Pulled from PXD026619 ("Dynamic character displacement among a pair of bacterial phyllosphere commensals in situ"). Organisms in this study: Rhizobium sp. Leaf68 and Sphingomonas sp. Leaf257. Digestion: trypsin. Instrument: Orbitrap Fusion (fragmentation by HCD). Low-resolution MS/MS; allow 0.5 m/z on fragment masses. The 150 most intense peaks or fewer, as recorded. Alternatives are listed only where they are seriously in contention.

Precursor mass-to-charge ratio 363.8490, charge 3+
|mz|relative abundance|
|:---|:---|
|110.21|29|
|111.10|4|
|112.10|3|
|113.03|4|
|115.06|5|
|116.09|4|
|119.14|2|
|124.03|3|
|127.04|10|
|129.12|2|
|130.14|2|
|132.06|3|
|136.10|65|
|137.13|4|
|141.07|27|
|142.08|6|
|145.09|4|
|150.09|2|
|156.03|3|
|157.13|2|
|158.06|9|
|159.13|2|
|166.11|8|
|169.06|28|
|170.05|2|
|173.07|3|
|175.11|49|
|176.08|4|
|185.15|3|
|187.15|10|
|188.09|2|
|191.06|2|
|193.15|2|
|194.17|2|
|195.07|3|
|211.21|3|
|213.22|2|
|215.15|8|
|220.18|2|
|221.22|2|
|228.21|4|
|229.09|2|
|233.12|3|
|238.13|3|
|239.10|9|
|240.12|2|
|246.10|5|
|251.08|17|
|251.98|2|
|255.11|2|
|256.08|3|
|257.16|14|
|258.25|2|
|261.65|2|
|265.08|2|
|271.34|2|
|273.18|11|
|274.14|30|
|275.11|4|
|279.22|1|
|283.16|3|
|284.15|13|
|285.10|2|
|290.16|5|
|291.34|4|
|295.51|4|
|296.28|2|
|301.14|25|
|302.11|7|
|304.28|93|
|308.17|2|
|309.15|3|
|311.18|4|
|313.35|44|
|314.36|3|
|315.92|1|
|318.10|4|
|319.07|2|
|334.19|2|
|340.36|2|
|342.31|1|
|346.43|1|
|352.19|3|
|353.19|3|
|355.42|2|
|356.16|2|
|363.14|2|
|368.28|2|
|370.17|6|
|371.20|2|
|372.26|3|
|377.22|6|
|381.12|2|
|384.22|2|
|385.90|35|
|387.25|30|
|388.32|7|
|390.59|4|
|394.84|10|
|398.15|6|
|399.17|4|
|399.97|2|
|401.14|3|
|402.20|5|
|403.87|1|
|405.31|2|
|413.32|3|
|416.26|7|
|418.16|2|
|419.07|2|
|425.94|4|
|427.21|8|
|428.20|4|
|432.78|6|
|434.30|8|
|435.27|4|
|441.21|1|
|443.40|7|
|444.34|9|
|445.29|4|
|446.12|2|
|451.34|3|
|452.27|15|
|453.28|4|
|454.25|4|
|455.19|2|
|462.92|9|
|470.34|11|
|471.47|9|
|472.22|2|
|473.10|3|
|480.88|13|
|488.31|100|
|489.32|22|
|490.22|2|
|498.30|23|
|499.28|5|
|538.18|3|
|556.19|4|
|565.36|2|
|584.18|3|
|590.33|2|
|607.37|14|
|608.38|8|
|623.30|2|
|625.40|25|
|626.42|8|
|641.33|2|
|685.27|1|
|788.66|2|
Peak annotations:
175.11 y1 +R
274.14 y2 +V
387.25 y3 +L
488.31 y4 +T
625.40 y5 +H
313.35 y5²⁺
394.84 y6²⁺ +Y
452.27 y7²⁺ +D
480.88 y8²⁺ +G
187.15 b2 +EG
158.06 y1-NH3
257.16 y2-NH3
470.34 y4-H2O
607.37 y5-H2O
304.28 y5-H2O²⁺
385.90 y6-H2O²⁺
169.06 b2-H2O
284.15 b3-H2O
110.21 Imm-H
136.10 Imm-Y
388.32 y3 iso1
489.32 y4 iso1
626.42 y5 iso1
Potential peptides:
* EGDYHTLVR	0.99
Mass error: +0.1 ppm
Cleavages seen: 8 of 8
Measured neutral mass: 1088.525 Da
Stretches of unproven order: none